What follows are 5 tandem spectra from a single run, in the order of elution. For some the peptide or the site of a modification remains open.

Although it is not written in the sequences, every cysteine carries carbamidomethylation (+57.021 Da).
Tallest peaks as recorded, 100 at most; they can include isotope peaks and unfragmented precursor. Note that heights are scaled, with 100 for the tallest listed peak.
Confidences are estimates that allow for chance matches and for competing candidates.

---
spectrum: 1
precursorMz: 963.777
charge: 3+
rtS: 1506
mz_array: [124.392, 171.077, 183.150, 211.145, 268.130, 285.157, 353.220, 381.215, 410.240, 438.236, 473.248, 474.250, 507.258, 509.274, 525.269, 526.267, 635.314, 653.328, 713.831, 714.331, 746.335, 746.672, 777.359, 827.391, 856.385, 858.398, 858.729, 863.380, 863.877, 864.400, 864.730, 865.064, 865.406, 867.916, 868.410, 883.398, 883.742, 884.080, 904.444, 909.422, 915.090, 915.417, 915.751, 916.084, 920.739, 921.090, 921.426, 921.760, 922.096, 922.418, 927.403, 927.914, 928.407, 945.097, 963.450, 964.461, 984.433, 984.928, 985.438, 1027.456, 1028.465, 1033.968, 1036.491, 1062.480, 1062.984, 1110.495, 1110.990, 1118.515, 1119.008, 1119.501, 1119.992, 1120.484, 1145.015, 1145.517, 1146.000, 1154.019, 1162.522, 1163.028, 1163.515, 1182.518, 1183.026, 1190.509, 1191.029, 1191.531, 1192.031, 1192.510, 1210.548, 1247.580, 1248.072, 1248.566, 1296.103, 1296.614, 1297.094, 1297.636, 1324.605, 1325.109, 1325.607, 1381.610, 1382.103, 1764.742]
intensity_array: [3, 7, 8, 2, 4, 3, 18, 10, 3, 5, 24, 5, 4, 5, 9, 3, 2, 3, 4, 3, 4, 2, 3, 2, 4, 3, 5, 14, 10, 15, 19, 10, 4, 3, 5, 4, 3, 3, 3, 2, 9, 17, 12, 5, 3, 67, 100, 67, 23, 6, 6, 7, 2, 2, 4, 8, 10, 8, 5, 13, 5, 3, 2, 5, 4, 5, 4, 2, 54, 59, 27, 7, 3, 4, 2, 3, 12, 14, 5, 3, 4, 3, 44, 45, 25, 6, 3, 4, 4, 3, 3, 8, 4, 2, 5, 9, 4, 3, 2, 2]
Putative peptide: GAP[Oxidation]GPIGSP[Oxidation]GVNGAP[Oxidation]GEAGRDGNPGNDGAP[Oxidation]GR, 70% or something unlisted, 30%
Explained peaks: [(473.25, "y5"), (856.39, "y9"), (1027.46, "y11 +GN"), (713.83, "y15++"), (863.38, "y18++ +P[Oxidation]GE"), (927.40, "y20++ +GA"), (984.43, "y21++ +N"), (1033.97, "y22++ +V"), (1062.48, "y23++ +G"), (1119.01, "y24++ +P[Oxidation]"), (1162.52, "y25++ +S"), (1191.03, "y26++ +G"), (1247.58, "y27++ +I"), (1296.10, "y28++ +P"), (1324.61, "y29++ +G"), (921.09, "y30+++ +P[Oxidation]"), (509.27, "b6"), (653.33, "b8 +GS"), (1036.49, "b12"), (1110.50, "y24-NH3++"), (1154.02, "y25-NH3++"), (635.31, "b8-H2O"), (904.44, "b11-H2O"), (171.08, "internal P[Oxidation]G"), (183.15, "internal PI-CO"), (211.15, "internal PI"), (268.13, "internal P[Oxidation]GP"), (381.22, "internal P[Oxidation]GPI"), (438.24, "internal P[Oxidation]GPIG"), (525.27, "internal P[Oxidation]GPIGS"), (474.25, "y5 13C"), (714.33, "y15++ 13C"), (863.88, "y18++ 13C"), (921.43, "y30+++ 13C"), (921.76, "y30+++ 13C2"), (922.10, "y30+++ 13C3"), (984.93, "y21++ 13C"), (985.44, "y21++ 13C2"), (1028.47, "y11 13C"), (1062.98, "y23++ 13C"), (1110.99, "y24-NH3++ 13C"), (1119.50, "y24++ 13C"), (1163.03, "y25++ 13C"), (1191.53, "y26++ 13C"), (1192.03, "y26++ 13C2"), (1248.07, "y27++ 13C"), (1248.57, "y27++ 13C2"), (1296.61, "y28++ 13C"), (1325.11, "y29++ 13C"), (1325.61, "y29++ 13C2")]

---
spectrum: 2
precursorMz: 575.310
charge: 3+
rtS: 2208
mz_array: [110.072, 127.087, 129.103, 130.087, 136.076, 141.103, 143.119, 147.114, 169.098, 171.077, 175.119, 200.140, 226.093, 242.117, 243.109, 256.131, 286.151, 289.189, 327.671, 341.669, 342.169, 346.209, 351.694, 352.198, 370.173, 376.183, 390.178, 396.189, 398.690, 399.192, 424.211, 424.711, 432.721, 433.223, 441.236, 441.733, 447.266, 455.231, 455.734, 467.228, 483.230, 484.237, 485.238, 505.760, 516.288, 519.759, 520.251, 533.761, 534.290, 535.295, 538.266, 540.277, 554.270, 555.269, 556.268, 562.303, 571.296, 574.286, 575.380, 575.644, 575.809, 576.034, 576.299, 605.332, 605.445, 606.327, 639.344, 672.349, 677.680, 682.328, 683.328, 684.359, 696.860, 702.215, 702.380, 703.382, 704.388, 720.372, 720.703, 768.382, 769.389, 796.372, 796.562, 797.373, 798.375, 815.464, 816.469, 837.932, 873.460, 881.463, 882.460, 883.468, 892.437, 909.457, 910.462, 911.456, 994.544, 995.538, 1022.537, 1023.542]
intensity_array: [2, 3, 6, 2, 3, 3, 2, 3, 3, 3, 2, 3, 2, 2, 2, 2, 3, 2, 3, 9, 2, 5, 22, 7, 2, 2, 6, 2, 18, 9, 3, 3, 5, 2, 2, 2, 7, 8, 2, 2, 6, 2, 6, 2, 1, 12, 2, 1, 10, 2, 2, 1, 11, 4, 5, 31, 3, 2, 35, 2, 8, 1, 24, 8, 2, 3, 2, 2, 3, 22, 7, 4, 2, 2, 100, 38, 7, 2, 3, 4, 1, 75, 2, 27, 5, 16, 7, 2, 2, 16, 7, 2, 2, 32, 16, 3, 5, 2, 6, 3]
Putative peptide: [Delta:H(2)C(2)]-DGRGAAQNIIPASTGAAK, 75% or something unlisted, 25%
Explained peaks: [(147.11, "y1 +K"), (289.19, "y3 +AA"), (346.21, "y4 +G"), (534.29, "y6 +ST"), (605.33, "y7 +A"), (702.38, "y8 +P"), (351.69, "y8++"), (815.46, "y9 +I"), (483.23, "b5"), (242.12, "b5++"), (554.27, "b6 +A"), (682.33, "b7 +Q"), (341.67, "b7++"), (796.37, "b8 +N"), (398.69, "b8++"), (909.46, "b9 +I"), (455.23, "b9++"), (1022.54, "b10 +I"), (639.34, "b13++ +PAS"), (129.10, "y1-H2O"), (130.09, "y1-NH3"), (200.14, "y2-H2O"), (516.29, "y6-H2O"), (684.36, "y8-H2O"), (390.18, "b8-NH3++"), (892.44, "b9-NH3"), (171.08, "a2"), (768.38, "a8"), (881.46, "a9"), (994.54, "a10"), (141.10, "internal PA-CO"), (169.10, "internal PA"), (243.11, "internal QN"), (256.13, "internal PAS"), (485.24, "internal PASTGA"), (342.17, "b7++ 13C"), (352.20, "y8++ 13C"), (399.19, "b8++ 13C"), (455.73, "b9++ 13C"), (484.24, "b5 13C"), (535.30, "y6 13C"), (555.27, "b6 13C"), (683.33, "b7 13C"), (703.38, "y8 13C"), (704.39, "y8 13C2"), (769.39, "a8 13C"), (797.37, "b8 13C"), (798.38, "b8 13C2"), (816.47, "y9 13C"), (882.46, "a9 13C"), (883.47, "a9 13C2"), (910.46, "b9 13C"), (1023.54, "b10 13C")]

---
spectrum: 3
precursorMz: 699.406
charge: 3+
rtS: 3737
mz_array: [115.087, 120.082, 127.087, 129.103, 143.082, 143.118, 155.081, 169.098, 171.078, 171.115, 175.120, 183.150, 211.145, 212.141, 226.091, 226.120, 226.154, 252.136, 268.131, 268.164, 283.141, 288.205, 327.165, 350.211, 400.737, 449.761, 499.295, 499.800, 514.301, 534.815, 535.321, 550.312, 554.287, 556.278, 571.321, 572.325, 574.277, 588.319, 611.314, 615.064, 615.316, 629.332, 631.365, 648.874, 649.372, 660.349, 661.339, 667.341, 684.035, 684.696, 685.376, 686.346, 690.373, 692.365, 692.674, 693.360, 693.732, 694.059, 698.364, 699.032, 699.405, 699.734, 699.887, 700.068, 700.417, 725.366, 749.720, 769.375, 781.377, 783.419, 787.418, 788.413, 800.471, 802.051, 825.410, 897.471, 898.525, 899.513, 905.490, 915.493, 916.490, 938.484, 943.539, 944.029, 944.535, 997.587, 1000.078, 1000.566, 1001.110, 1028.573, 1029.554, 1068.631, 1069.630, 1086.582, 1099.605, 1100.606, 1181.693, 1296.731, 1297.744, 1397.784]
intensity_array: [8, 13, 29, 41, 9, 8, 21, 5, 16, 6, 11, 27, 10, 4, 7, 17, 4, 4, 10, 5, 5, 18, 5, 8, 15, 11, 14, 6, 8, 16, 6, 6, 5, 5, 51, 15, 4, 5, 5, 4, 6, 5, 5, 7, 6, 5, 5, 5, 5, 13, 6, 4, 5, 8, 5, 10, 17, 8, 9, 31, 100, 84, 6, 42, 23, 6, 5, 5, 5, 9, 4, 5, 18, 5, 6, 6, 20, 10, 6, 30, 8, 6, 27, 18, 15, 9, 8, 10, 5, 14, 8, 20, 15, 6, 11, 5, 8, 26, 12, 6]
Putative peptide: PITYRPVAVALDTKGPEIR, 99%
Chemical formula: C95H158N26O27
From protein: Pyruvate kinase (PKM, A0ABM5EXZ5)
Explained peaks: [(175.12, "y1 +R"), (288.21, "y2 +I"), (514.30, "y4 +PE"), (571.32, "y5 +G"), (350.21, "y6++ +K"), (800.47, "y7 +T"), (400.74, "y7++"), (915.49, "y8 +D"), (1028.57, "y9 +L"), (1099.61, "y10 +A"), (550.31, "y10++"), (943.54, "y17++"), (1000.08, "y18++ +I"), (211.15, "b2 +PI"), (631.37, "b5 +TYR"), (898.53, "b8 +PVA"), (449.76, "b8++"), (997.59, "b9 +V"), (499.30, "b9++"), (1068.63, "b10 +A"), (534.82, "b10++"), (1181.69, "b11 +L"), (1296.73, "b12 +D"), (648.87, "b12++"), (1397.78, "b13 +T"), (554.29, "y5-NH3"), (897.47, "y8-H2O"), (183.15, "a2"), (693.73, "precursor-NH3+++"), (699.41, "precursor+++"), (127.09, "internal GP-CO"), (143.12, "internal VA-CO"), (155.08, "internal GP"), (171.12, "internal VA"), (268.16, "internal PVA"), (499.80, "b9++ 13C"), (535.32, "b10++ 13C"), (572.33, "y5 13C"), (649.37, "b12++ 13C"), (699.73, "precursor+++ 13C"), (700.07, "precursor+++ 13C2"), (916.49, "y8 13C"), (1069.63, "b10 13C"), (1100.61, "y10 13C"), (1297.74, "b12 13C")]

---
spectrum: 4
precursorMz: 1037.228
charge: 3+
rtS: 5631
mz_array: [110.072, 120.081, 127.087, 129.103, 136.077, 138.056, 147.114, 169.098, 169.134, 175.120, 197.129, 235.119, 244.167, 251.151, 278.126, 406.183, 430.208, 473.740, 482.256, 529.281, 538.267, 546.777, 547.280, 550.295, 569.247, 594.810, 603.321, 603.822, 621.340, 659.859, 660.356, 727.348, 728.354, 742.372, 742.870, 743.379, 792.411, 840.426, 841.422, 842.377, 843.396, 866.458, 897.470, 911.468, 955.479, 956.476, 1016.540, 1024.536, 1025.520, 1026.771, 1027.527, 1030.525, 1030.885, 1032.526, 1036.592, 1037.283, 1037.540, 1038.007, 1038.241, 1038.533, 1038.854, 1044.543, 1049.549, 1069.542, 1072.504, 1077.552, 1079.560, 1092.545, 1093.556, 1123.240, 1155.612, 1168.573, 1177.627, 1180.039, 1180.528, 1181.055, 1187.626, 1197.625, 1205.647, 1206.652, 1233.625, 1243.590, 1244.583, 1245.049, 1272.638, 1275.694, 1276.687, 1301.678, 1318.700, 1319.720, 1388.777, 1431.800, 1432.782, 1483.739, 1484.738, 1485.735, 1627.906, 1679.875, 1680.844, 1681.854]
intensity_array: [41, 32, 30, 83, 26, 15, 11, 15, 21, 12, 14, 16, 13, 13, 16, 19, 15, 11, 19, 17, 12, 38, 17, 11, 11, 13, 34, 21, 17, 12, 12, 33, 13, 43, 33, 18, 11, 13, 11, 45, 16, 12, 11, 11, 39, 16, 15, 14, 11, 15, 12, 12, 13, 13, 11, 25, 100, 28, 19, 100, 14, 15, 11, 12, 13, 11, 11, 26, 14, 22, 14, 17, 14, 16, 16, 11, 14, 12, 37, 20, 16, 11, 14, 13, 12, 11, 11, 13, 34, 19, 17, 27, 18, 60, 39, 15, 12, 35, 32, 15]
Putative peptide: HIADLAGNK[Carbamyl]ELILPVPAFNVINGGSHAGNK, 40% or something unlisted, 60%
Explained peaks: [(147.11, "y1 +K"), (727.35, "y8"), (251.15, "b2 +HI"), (550.30, "b5 +ADL"), (621.34, "b6 +A"), (792.41, "b8 +GN"), (482.26, "b9++ +K[Carbamyl]"), (1092.55, "b10 +E"), (546.78, "b10++"), (1205.65, "b11 +L"), (603.32, "b11++"), (1318.70, "b12 +I"), (659.86, "b12++"), (1431.80, "b13 +L"), (1627.91, "b15 +PV"), (129.10, "y1-H2O"), (660.36, "b7-H2O"), (473.74, "b9-NH3++"), (538.27, "b10-NH3++"), (1187.63, "b11-H2O"), (594.81, "b11-NH3++"), (1301.68, "b12-NH3"), (430.21, "internal PAFN"), (529.28, "internal PAFNV"), (110.07, "imm H"), (120.08, "imm F"), (547.28, "b10++ 13C"), (603.82, "b11++ 13C"), (728.35, "y8 13C"), (1093.56, "b10 13C"), (1206.65, "b11 13C")]

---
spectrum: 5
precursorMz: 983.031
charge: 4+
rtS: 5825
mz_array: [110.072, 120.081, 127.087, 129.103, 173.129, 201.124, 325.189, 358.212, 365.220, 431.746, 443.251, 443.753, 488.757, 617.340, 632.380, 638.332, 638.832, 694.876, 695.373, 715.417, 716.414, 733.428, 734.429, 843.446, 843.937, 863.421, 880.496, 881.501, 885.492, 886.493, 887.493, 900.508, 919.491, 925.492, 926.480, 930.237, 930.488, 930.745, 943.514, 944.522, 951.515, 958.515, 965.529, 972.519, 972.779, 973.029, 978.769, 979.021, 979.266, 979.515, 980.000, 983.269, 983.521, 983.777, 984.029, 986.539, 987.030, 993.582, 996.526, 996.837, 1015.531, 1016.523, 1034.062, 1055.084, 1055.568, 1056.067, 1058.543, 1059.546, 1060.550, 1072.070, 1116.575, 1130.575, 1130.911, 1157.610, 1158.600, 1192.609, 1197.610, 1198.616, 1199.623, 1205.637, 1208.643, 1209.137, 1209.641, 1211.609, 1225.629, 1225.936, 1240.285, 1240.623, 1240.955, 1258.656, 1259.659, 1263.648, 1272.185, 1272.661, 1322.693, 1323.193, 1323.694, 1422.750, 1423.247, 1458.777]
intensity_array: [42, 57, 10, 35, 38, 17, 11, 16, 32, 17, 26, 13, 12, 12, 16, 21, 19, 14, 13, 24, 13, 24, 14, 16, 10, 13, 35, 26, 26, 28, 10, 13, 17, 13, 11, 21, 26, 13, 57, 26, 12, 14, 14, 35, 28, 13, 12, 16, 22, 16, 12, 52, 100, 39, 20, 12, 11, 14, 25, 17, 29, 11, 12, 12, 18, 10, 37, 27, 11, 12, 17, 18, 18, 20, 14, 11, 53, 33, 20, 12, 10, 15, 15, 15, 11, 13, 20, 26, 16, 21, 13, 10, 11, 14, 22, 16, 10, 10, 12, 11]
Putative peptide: VIHDNFHIIEGLMTTVHAITATQKTVDGPSGK[Carbamyl]LWR, 85% or something unlisted, 15%
Chemical formula: C175H278N50O51S
From protein: Glyceraldehyde-3-phosphate dehydrogenase (GAPDH, A0A6J0UNX2)
Explained peaks: [(886.49, "y7"), (943.51, "y8 +G"), (1058.54, "y9 +D"), (1157.61, "y10 +V"), (1258.66, "y11 +T"), (986.54, "y18++"), (1205.64, "y22++"), (863.42, "b7"), (488.76, "b8++ +I"), (638.33, "b11++ +IEG"), (694.88, "b12++ +L"), (926.48, "y8-NH3"), (1263.65, "b23-NH3++"), (978.77, "precursor-NH3++++"), (358.21, "internal TQK"), (110.07, "imm H"), (120.08, "imm F"), (638.83, "b11++ 13C"), (695.37, "b12++ 13C"), (887.49, "y7 13C"), (944.52, "y8 13C"), (979.02, "precursor-NH3++++ 13C"), (979.27, "precursor-NH3++++ 13C2"), (979.52, "precursor-NH3++++ 13C3"), (1059.55, "y9 13C"), (1060.55, "y9 13C2"), (1259.66, "y11 13C")]

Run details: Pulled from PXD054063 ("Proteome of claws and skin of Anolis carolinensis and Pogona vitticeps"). The study covers Anolis carolinensis and Pogona vitticeps. The study tests whether genes linked to claws (hair keratin homologs and epidermal differentiation complex genes EDYM1 and EDCCs) are expressed as proteins in lizard claws. Claws or claw-bearing toes and skin of the green anole and bearded dragon were compared by shotgun proteomics. Sample details: material: back skin. enzyme=trypsin. Peptides were fragmented with HCD and the spectra were recorded on Orbitrap Exploris 480.